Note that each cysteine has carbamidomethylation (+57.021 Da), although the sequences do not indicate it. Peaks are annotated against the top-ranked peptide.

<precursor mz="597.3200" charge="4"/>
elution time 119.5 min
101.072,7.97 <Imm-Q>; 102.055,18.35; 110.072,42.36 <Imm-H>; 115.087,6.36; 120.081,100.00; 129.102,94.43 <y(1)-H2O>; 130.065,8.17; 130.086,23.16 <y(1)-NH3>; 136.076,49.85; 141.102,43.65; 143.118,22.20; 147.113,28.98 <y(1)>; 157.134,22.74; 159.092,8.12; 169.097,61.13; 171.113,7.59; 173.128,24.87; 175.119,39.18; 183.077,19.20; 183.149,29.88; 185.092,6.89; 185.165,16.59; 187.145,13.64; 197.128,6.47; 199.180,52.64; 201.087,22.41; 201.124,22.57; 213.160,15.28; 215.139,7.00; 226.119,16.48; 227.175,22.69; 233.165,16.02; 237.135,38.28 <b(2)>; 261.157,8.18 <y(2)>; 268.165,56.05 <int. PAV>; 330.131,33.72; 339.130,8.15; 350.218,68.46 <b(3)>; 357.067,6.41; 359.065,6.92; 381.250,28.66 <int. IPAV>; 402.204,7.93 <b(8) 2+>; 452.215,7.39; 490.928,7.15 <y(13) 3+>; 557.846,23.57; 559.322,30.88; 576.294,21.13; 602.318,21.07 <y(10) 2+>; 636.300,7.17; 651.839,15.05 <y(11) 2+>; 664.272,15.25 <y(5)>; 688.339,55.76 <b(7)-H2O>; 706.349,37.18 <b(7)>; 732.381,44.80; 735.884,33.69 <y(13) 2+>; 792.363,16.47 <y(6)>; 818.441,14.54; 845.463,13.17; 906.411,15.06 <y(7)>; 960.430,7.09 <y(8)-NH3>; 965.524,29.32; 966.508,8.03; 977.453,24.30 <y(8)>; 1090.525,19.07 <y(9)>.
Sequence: VHLPN(deam)GSPIPAVLLANKCDQNK - high, 99%
PTMs: deamidation on N5; Elemental formula: C104H172N30O32S; Theoretical neutral mass: 2385.2475 Da; Precursor error: +1.4 ppm; Cleavages seen: 14 of 21; Protein: Ras-related protein Rab-32 (RAB32, Q13637); Organism: Homo sapiens; Order taken from the database: V1-H2, P4-S7, P10-A11, C18-Q20

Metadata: Sample organism: Homo sapiens. The digesting enzyme was trypsin. Fragmentation by HCD.